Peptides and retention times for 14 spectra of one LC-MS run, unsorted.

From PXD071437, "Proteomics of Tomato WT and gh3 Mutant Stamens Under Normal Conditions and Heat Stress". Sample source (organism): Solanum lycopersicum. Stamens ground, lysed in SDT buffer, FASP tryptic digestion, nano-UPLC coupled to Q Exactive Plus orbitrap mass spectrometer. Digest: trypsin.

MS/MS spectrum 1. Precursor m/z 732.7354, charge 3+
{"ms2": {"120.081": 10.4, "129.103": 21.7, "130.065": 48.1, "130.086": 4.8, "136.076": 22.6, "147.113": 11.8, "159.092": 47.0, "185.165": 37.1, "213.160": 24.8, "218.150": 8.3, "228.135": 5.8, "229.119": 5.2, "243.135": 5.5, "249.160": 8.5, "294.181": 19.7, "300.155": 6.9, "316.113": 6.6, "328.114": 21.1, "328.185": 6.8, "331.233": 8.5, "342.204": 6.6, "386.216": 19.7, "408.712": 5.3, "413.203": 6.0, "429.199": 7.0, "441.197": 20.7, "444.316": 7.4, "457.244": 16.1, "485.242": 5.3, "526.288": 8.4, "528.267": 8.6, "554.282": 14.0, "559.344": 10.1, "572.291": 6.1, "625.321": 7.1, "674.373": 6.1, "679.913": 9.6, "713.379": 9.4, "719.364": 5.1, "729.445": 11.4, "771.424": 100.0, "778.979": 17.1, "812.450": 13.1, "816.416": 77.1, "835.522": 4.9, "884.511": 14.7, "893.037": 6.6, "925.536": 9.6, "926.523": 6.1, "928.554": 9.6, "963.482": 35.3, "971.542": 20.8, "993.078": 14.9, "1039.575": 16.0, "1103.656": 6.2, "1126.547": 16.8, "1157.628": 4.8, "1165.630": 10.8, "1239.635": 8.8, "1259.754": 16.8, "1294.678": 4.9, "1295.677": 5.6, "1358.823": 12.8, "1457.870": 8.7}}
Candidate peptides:
1. IKENLDVLNWSIPDDLLAK (99%)
Ions assigned:
- 771.424: y_7
- 159.092: Imm-W
- 129.103: y_1-H2O
- 328.114: internal PDD
- 971.542: y_9
- 441.197: internal IPDD
- 386.216: y_7++
- 1039.575: b_9
- 884.511: y_8
- 554.282: internal PDDLL
- 812.450: b_7
- 147.113: y_1
- 559.344: y_5
- 925.536: b_8
- 713.379: b_6
- 331.233: y_3
- 218.150: y_2
- 444.316: y_4
- 625.321: internal PDDLLA
- 328.185: internal LDV
- 674.373: y_6
- 413.203: internal SIPD
- 1295.677: b_11-NH3
- 1294.678: b_11-H2O
- 1157.628: y_10
- 130.086: y_1-NH3
Likely also present: VLEADIVVVGVGARPLTTLFK (3+, m/z 733.10): b_2 213.160, y_2 294.181, b_3 342.204, b_5 528.267, y_10 1103.656, y_12 1259.754, y_13 1358.823
Eluted at 100.2 min

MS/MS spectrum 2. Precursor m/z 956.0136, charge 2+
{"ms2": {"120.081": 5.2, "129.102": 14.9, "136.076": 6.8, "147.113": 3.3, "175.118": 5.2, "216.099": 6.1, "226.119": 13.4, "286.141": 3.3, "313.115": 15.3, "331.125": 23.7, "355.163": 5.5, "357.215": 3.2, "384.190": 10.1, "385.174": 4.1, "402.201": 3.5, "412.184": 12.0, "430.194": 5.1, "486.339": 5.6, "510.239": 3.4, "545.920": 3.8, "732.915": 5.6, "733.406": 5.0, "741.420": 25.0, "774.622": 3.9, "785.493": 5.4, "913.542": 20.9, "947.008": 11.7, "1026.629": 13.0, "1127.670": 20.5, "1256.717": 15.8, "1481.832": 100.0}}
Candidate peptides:
1. QSDVPQETIQALDVVLR (99%)
Ions assigned:
- 1481.832: y_13
- 741.420: y_13++
- 331.125: b_3
- 913.542: y_8
- 1127.670: y_10
- 1256.717: y_11
- 313.115: b_3-H2O
- 226.119: internal PQ
- 1026.629: y_9
- 412.184: b_4-H2O
- 947.008: parent-H2O++
- 216.099: b_2
- 486.339: y_4
- 355.163: internal PQE
- 785.493: y_7
- 175.118: y_1
- 430.194: b_4
- 402.201: a_4
Eluted at 96.8 min

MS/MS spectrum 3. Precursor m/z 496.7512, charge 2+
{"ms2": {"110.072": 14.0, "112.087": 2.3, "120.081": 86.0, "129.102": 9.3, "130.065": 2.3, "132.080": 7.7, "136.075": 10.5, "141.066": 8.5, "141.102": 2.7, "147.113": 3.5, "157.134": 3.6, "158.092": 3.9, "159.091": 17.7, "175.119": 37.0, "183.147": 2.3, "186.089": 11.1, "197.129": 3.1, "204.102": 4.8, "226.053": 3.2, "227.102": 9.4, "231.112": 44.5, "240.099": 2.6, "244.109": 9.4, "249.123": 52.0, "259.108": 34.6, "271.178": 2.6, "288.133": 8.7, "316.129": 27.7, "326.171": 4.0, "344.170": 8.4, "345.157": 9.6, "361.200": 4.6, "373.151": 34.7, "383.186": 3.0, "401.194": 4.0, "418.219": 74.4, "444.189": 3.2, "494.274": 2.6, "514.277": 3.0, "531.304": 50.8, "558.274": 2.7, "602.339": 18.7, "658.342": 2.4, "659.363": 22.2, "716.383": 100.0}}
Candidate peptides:
1. EFGGALGWR (99%)
Ions assigned:
- 716.383: y_7
- 120.081: Imm-F
- 418.219: y_3
- 249.123: a_2
- 531.304: y_4
- 175.119: y_1
- 373.151: b_4-H2O
- 259.108: b_2-H2O
- 316.129: b_3-H2O
- 659.363: y_6
- 602.339: y_5
- 159.091: Imm-W
- 186.089: internal GGA
- 244.109: internal GW
- 344.170: y_2-NH3
- 361.200: y_2
- 401.194: y_3-NH3
- 158.092: y_1-NH3
- 444.189: b_5-H2O
- 514.277: y_4-NH3
- 112.087: Imm-R-NH3
Eluted at 65.6 min

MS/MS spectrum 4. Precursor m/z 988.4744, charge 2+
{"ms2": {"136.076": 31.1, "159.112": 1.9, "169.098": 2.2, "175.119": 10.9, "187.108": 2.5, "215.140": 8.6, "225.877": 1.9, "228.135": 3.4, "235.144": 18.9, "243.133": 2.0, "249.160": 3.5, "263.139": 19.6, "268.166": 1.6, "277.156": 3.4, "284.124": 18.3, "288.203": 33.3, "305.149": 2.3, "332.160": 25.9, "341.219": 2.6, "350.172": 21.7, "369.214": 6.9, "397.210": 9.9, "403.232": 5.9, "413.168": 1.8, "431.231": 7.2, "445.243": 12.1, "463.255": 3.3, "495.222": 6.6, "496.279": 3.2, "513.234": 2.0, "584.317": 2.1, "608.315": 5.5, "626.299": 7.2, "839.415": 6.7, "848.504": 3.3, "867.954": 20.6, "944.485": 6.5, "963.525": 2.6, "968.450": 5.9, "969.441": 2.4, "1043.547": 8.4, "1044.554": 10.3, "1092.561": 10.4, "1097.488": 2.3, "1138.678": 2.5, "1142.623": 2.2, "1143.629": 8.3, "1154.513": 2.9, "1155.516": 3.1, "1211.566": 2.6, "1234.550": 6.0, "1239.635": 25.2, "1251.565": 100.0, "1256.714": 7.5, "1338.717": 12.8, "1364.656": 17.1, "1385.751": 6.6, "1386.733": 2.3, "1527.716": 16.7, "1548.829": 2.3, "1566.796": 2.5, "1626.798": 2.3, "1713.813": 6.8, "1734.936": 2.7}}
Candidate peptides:
1. YVSVYLPGEESWYDLR (99%)
Ions assigned:
- 1251.565: y_10
- 288.203: y_2
- 136.076: Imm-Y
- 332.160: b_3-H2O
- 350.172: b_3
- 263.139: b_2
- 235.144: a_2
- 284.124: internal PGE
- 1364.656: y_11
- 1527.716: y_12
- 175.119: y_1
- 397.210: internal LPGE
- 431.231: b_4-H2O
- 1713.813: y_14
- 839.415: y_6
- 1234.550: y_10-NH3
- 968.450: y_7
- 403.232: y_3
- 249.160: internal YL-CO
- 277.156: internal YL
- 463.255: internal SVYL
- 1155.516: y_9 13C
- 1154.513: y_9
- 187.108: internal VS
- 1626.798: y_13
- 1097.488: y_8
- 169.098: internal VS-H2O
- 159.112: internal VS-CO
- 413.168: internal PGEE
- 268.166: internal LPG
Likely also present: EIPADIVFEDDKVLAFR (2+, m/z 989.02): b_2 243.133, y_7 848.504, y_8 963.525, y_10 1239.635, y_11 1338.717
Eluted at 91.5 min

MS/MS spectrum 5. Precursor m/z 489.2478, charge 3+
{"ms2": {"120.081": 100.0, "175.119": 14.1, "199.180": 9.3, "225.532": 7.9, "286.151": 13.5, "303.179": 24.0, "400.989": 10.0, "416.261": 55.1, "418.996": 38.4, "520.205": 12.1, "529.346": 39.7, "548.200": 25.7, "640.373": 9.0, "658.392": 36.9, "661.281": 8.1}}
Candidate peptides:
1. DPDGYLFEIIQR (99%)
Ions assigned:
- 120.081: Imm-F
- 416.261: y_3
- 529.346: y_4
- 658.392: y_5
- 548.200: b_5
- 303.179: y_2
- 175.119: y_1
- 286.151: y_2-NH3
- 520.205: a_5
- 640.373: y_5-H2O
- 661.281: b_6
Eluted at 92.6 min

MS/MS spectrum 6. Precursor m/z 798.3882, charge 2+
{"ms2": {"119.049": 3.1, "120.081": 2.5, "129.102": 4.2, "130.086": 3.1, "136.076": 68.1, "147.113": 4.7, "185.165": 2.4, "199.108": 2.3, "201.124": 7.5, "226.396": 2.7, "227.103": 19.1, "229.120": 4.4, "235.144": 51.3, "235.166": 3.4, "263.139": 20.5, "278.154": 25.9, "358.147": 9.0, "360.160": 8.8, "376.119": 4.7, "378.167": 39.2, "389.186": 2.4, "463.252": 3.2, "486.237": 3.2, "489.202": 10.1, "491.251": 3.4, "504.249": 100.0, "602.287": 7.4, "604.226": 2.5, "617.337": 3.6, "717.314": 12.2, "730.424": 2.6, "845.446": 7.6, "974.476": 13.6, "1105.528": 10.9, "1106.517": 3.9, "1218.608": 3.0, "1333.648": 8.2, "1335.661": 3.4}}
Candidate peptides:
1. YVDLMEDLIPEMK (99%)
Ions assigned:
- 504.249: y_4
- 136.076: Imm-Y
- 235.144: a_2
- 378.167: b_3
- 278.154: y_2
- 263.139: b_2
- 227.103: internal PE
- 1105.528: y_9
- 489.202: internal DLME
- 360.160: b_3-H2O
- 1333.648: y_11
- 845.446: y_7
- 201.124: internal DL-CO
- 147.113: y_1
- 376.119: internal MED
- 229.120: internal DL
- 129.102: y_1-H2O
- 617.337: y_5
- 491.251: b_4
- 486.237: y_4-H2O
- 130.086: y_1-NH3
- 1218.608: y_10
- 730.424: y_6
- 389.186: y_3-H2O
- 199.108: internal PE-CO
Eluted at 100.8 min

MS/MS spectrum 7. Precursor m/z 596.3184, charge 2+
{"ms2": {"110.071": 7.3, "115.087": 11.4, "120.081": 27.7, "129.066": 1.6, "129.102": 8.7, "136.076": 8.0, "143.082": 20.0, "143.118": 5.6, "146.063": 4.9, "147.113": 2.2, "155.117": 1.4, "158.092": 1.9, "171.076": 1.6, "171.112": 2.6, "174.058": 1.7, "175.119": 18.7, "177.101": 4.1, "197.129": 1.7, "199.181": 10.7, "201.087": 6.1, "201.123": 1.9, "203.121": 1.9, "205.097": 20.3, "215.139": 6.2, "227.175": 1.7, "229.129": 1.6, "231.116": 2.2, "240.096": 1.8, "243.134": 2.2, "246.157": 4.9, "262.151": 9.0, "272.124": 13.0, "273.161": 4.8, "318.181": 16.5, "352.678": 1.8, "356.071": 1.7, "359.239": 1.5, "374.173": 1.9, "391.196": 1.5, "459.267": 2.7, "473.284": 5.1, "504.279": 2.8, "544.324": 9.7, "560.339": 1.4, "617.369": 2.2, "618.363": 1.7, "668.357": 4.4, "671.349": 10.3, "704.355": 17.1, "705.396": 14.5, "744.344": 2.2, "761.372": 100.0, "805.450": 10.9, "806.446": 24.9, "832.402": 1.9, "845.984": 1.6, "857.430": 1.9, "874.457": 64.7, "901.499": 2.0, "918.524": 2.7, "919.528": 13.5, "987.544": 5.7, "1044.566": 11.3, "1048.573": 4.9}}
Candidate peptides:
1. FGILGC(+57.02)ANIAR (99%)
Ions assigned:
- 761.372: y_7
- 874.457: y_8
- 120.081: Imm-F
- 205.097: b_2
- 175.119: y_1
- 704.355: y_6
- 318.181: b_3
- 1044.566: y_10
- 199.181: internal IL-CO
- 544.324: y_5
- 987.544: y_9
- 143.118: internal GI-CO
- 473.284: y_4
- 246.157: y_2
- 177.101: a_2
- 171.112: internal GI
- 744.344: y_7-NH3
- 158.092: y_1-NH3
- 857.430: y_8-NH3
- 352.678: y_6++
- 227.175: internal IL
- 229.129: y_2-NH3
- 359.239: y_3
Eluted at 70.2 min

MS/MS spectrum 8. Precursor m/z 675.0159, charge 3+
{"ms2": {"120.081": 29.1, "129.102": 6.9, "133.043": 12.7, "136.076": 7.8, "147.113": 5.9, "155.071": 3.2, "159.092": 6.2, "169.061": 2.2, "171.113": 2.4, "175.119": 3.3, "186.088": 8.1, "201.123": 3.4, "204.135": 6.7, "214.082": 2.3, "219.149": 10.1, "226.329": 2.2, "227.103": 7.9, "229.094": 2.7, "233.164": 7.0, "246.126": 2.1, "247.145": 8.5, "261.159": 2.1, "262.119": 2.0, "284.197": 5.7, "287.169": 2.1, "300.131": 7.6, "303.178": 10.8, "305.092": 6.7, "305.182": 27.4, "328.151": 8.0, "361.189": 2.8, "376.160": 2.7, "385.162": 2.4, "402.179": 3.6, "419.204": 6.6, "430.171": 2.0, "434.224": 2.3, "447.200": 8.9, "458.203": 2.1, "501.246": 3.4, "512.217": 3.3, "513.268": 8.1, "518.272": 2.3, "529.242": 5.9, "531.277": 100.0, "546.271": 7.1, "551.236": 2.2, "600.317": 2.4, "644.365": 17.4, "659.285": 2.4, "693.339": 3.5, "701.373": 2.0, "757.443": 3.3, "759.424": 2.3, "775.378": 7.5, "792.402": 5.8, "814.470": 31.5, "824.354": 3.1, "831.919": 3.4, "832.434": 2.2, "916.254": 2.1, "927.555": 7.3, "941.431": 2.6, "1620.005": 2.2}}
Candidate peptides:
1. ANNFVFVSGC(+57.02)LGLIPETGK (99%)
Ions assigned:
- 531.277: y_5
- 814.470: y_8
- 120.081: Imm-F
- 305.182: y_3
- 644.365: y_6
- 133.043: Imm-C(cam)
- 219.149: internal FV-CO
- 447.200: b_4
- 247.145: internal FV
- 186.088: b_2
- 513.268: y_5-H2O
- 328.151: internal PET
- 227.103: internal PE
- 300.131: b_3
- 775.378: b_7-NH3
- 927.555: y_9
- 546.271: b_5
- 129.102: y_1-H2O
- 204.135: y_2
- 305.092: internal SGC(+57.02)
- 419.204: a_4
- 529.242: b_5-NH3
- 147.113: y_1
- 792.402: b_7
- 284.197: internal LGL
- 693.339: b_6
- 757.443: y_7
- 361.189: internal NFV
- 229.094: internal NN
- 376.160: internal NNF
- 171.113: internal LG
- 518.272: a_5
- 434.224: y_4
- 169.061: b_2-NH3
- 287.169: y_3-H2O
- 262.119: internal NF
- 430.171: b_4-NH3
Eluted at 92.6 min

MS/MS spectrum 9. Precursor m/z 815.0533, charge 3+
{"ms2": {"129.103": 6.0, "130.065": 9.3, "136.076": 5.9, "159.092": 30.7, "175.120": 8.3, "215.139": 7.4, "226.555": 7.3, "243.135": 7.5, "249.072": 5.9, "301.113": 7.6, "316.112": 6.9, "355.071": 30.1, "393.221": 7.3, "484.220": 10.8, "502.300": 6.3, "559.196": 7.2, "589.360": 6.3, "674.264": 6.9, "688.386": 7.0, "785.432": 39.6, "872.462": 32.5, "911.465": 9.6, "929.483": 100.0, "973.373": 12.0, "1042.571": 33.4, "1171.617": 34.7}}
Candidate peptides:
1. DGQEEVAEDWLEIGSPWEVVR (99%)
Ions assigned:
- 929.483: y_8
- 785.432: y_6
- 1171.617: y_10
- 1042.571: y_9
- 872.462: y_7
- 159.092: Imm-W
- 973.373: b_9
- 911.465: y_8-H2O
- 175.120: y_1
- 301.113: b_3
- 243.135: y_4-NH3++
- 393.221: y_6++
- 559.196: b_5
- 688.386: y_5
- 316.112: internal AED
- 502.300: y_4
Eluted at 106.0 min

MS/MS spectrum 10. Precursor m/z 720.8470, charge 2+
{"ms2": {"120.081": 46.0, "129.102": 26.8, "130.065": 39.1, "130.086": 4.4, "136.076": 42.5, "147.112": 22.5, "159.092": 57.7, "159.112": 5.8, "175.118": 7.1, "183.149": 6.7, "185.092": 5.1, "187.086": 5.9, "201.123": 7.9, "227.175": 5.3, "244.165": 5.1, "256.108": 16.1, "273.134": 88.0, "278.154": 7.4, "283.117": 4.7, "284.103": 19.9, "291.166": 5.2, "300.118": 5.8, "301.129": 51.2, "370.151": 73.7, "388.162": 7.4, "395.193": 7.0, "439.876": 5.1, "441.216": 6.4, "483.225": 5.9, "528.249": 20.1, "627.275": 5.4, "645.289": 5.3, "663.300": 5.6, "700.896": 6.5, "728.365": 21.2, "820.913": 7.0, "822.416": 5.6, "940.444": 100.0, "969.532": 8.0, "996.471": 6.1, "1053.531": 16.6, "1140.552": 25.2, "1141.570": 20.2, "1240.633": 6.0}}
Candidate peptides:
1. NWSIPDSLSYMK (99%)
Ions assigned:
- 940.444: y_8
- 273.134: a_2
- 370.151: b_3-H2O
- 159.092: Imm-W
- 301.129: b_2
- 136.076: Imm-Y
- 129.102: y_1-H2O
- 1140.552: y_10
- 147.112: y_1
- 728.365: y_6
- 528.249: y_4
- 284.103: b_2-NH3
- 1053.531: y_9
- 201.123: internal SI
- 278.154: y_2
- 388.162: b_3
- 441.216: y_3
- 300.118: internal PDS
- 663.300: internal PDSLSY
- 283.117: b_2-H2O
- 130.086: y_1-NH3
Eluted at 82.3 min

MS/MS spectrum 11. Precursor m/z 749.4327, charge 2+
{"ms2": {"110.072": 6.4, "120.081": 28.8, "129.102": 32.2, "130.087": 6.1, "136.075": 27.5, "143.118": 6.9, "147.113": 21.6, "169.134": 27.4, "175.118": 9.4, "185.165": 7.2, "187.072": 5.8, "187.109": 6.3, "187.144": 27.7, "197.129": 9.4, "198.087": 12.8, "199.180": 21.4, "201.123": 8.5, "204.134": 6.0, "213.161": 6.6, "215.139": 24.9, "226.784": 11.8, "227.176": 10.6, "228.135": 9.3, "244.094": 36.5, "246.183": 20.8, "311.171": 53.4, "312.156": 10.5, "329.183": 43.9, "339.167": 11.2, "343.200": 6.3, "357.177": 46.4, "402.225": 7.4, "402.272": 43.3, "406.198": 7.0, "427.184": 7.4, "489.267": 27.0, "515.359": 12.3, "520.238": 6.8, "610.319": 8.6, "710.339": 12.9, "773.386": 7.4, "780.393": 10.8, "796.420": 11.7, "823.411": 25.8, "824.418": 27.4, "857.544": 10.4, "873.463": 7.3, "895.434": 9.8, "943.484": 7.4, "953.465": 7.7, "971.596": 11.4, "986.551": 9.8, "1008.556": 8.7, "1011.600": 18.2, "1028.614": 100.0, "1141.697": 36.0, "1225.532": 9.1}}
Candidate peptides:
1. EGGLIGNTQLIGVVK (99%)
Ions assigned:
- 1028.614: y_10
- 357.177: b_4
- 329.183: a_4
- 402.272: y_4
- 244.094: b_3
- 1141.697: y_11
- 129.102: y_1-H2O
- 147.113: y_1
- 246.183: y_2
- 1011.600: y_10-NH3
- 515.359: y_5
- 971.596: y_9
- 339.167: b_4-H2O
- 857.544: y_8
- 228.135: internal GGL
- 343.200: internal TQL
- 130.087: y_1-NH3
- 187.072: b_2
Eluted at 76.0 min

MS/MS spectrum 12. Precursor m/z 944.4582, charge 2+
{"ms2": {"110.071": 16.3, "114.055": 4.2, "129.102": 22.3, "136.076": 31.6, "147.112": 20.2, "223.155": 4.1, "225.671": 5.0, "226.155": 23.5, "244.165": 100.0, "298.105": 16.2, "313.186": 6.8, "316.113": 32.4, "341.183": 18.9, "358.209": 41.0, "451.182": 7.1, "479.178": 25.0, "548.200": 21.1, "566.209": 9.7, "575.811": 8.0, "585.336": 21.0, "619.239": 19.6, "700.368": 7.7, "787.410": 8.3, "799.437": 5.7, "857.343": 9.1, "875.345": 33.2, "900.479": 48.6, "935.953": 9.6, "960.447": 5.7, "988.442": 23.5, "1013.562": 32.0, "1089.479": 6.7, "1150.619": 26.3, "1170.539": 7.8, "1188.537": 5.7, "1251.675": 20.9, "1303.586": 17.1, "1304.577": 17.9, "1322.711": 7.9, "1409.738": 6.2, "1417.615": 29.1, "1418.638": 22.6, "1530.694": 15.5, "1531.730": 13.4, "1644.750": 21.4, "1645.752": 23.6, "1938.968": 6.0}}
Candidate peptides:
1. (+42.01)-ASDYSATHITVDNINPK (99%)
Ions assigned:
- 244.165: y_2
- 900.479: y_8
- 358.209: y_3
- 875.345: b_8
- 316.113: b_3
- 1013.562: y_9
- 136.076: Imm-Y
- 1417.615: b_13
- 1150.619: y_10
- 479.178: b_4
- 1645.752: b_15 13C
- 226.155: y_2-H2O
- 988.442: b_9
- 129.102: y_1-H2O
- 1644.750: b_15
- 548.200: b_5-H2O
- 585.336: y_5
- 1251.675: y_11
- 147.112: y_1
- 619.239: b_6-H2O
- 341.183: y_3-NH3
- 1303.586: b_12
- 110.071: Imm-H
- 298.105: b_3-H2O
- 1530.694: b_14
- 566.209: b_5
- 935.953: parent-NH3++
- 857.343: b_8-H2O
- 575.811: y_10++
- 1322.711: y_12
- 1170.539: b_11-H2O
- 700.368: y_6
- 451.182: a_4
- 1089.479: b_10
- 1409.738: y_13
- 799.437: y_7
- 1188.537: b_11
- 960.447: a_9
- 114.055: b_1
Eluted at 59.2 min

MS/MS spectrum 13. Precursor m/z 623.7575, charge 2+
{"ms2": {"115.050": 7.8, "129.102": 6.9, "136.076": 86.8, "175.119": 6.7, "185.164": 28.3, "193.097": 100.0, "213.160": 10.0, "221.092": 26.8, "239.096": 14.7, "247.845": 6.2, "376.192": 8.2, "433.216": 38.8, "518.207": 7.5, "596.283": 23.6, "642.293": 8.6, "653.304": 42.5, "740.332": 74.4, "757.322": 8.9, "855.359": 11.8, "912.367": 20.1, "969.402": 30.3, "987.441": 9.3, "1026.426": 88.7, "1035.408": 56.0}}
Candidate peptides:
1. GYGGGDSGYGGGSR (99%)
Ions assigned:
- 193.097: a_2
- 1026.426: y_12
- 136.076: Imm-Y
- 740.332: y_8
- 653.304: y_7
- 433.216: y_5
- 969.402: y_11
- 221.092: b_2
- 596.283: y_6
- 912.367: y_10
- 855.359: y_9
- 376.192: y_4
- 115.050: internal GG
- 175.119: y_1
Eluted at 24.3 min

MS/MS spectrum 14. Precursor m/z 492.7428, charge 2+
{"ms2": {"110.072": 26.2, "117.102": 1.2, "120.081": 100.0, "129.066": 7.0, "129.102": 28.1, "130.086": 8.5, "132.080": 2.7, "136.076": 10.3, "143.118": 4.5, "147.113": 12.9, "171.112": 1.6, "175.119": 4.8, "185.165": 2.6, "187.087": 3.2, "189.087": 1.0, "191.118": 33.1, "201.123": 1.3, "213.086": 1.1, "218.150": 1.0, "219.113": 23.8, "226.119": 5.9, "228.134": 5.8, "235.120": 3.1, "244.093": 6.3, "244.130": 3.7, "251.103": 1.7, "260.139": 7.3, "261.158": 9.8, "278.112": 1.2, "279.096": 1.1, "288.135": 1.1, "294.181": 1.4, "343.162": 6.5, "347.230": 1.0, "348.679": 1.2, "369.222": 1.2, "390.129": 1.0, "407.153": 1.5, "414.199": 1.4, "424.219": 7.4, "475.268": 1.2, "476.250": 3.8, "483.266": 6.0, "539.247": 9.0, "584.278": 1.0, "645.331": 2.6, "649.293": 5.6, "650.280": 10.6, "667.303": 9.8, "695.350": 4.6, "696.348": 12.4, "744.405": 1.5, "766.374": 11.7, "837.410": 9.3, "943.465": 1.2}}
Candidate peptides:
1. FAVQDYNK (99%)
Ions assigned:
- 120.081: Imm-F
- 191.118: a_2
- 129.102: y_1-H2O
- 219.113: b_2
- 147.113: y_1
- 766.374: y_6
- 650.280: y_5-NH3
- 136.076: Imm-Y
- 667.303: y_5
- 261.158: y_2
- 837.410: y_7
- 539.247: y_4
- 130.086: y_1-NH3
- 424.219: y_3
- 343.162: internal VQD
- 244.093: internal QD
- 228.134: internal VQ
- 649.293: y_5-H2O
- 143.118: internal AV-CO
- 244.130: y_2-NH3
- 251.103: internal DY-CO
- 171.112: internal AV
- 407.153: internal QDY
- 414.199: internal AVQD
- 278.112: internal YN
- 279.096: internal DY
Eluted at 39.1 min